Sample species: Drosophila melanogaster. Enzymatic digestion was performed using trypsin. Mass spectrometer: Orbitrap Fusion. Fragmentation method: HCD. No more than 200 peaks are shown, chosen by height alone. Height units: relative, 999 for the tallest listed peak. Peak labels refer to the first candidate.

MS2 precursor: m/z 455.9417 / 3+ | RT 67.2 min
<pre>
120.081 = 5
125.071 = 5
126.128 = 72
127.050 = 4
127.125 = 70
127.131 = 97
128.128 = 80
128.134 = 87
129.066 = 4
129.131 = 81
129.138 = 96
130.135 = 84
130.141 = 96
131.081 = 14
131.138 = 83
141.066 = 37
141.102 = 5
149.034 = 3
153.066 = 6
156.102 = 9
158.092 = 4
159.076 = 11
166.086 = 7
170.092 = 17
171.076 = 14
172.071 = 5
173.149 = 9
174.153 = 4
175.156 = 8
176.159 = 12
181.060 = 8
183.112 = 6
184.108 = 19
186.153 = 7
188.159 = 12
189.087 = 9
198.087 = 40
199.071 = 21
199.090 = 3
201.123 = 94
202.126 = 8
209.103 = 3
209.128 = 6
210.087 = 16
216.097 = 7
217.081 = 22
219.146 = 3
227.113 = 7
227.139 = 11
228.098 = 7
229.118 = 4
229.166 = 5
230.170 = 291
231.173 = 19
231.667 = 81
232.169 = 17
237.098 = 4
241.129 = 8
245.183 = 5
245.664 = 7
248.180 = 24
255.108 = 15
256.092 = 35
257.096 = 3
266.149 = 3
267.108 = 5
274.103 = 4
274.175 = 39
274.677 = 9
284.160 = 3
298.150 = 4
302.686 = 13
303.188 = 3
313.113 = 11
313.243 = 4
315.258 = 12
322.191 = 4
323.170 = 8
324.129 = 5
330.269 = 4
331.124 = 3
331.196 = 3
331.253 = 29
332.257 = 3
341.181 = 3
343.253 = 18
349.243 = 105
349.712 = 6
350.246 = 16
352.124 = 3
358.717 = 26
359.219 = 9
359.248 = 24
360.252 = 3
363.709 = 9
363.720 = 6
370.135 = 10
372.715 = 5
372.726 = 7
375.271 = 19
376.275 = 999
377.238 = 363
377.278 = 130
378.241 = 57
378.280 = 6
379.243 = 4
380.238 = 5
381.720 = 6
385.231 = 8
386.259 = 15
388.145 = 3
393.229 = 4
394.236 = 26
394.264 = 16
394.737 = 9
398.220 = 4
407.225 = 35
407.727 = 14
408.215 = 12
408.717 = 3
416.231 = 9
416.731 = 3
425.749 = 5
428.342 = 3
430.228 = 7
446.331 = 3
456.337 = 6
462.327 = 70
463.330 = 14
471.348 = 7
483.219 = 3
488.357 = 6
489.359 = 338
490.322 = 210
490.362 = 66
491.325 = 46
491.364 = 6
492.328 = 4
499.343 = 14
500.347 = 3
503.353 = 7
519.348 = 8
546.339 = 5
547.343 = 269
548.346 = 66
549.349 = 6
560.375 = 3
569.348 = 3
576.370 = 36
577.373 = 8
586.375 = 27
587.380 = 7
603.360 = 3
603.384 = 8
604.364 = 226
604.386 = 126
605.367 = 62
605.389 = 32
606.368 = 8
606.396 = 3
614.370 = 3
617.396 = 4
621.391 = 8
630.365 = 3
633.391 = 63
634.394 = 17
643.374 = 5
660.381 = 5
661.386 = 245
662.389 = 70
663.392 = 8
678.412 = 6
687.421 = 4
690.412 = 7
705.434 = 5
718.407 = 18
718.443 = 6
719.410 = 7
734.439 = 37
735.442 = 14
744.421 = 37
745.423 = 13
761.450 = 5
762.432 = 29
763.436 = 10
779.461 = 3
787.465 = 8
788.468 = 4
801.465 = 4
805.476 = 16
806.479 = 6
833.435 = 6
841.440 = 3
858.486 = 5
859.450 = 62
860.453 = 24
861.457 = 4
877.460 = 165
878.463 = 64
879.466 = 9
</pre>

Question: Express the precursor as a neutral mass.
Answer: 1364.803 Da, where the mass equals 3 times (m/z − 1.00728).

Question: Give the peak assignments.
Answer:
376.275 → y1+
377.238 → b1+
489.359 → y2+
230.170 → intact tag
547.343 → b3+
661.386 → b5+
604.364 → b4+
490.322 → b2+
877.460 → b7+
377.278 → y1+ M+1
604.386 → y3+
349.243 → a1+
127.131 → tag reporter
129.138 → tag reporter
130.141 → tag reporter
201.123 → DI-CO internal
128.134 → tag reporter
130.135 → tag reporter
131.138 → tag reporter
129.131 → tag reporter
128.128 → tag reporter
126.128 → tag reporter
127.125 → tag reporter
662.389 → b5+ M+1
462.327 → a2+
548.346 → b3+ M+1
490.362 → y2+ M+1
878.463 → b7+ M+1
633.391 → a5+
605.367 → b4+ M+1
859.450 → b7-H2O+
378.241 → b1+ M+1
491.325 → b2+ M+1
198.087 → GGT-H2O internal
744.421 → b6-H2O+
734.439 → a6+
141.066 → GT-H2O internal
576.370 → a4+
256.092 → GTD-H2O internal
605.389 → y3+ M+1
762.432 → b6+
586.375 → y3-H2O+
359.248 → y1-NH3+
860.453 → b7-H2O+ M+1
217.081 → TD internal
199.071 → TD-H2O internal
231.173 → intact tag M+1
634.394 → a5+ M+1
350.246 → a1+ M+1
463.330 → a2+ M+1
131.081 → GT-CO internal
735.442 → a6+ M+1
745.423 → b6-H2O+ M+1
159.076 → GT internal
763.436 → b6+ M+1
879.466 → b7+ M+2
189.087 → TD-CO internal
663.392 → b5+ M+2
519.348 → a3+
577.373 → a4+ M+1
202.126 → DI-CO internal M+1
606.368 → b4+ M+2
372.726 → y5-H2O++
216.097 → GGT internal
587.380 → y3-H2O+ M+1
471.348 → y2-H2O+
378.280 → y1+ M+2
549.349 → b3+ M+2
491.364 → y2+ M+2
172.071 → GGG internal
705.434 → y4+
245.183 → y2++
120.081 → imm F
643.374 → b5-H2O+
858.486 → y7-H2O+
687.421 → y4-H2O+
492.328 → b2+ M+2
379.243 → b1+ M+2
861.457 → b7-H2O+ M+2
801.465 → y6-H2O+
229.118 → DI internal
274.103 → GTD internal
606.396 → y3+ M+2
257.096 → GTD-H2O internal M+1
360.252 → y1-NH3+ M+1
199.090 → GGT-H2O internal M+1
331.124 → GGTD internal

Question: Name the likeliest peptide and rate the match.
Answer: [+229.1629]-FIGGGTDIK[+229.1629] (0.99)

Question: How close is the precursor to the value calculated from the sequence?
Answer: Theory gives m/z 455.9429; the error is then -2.7 ppm.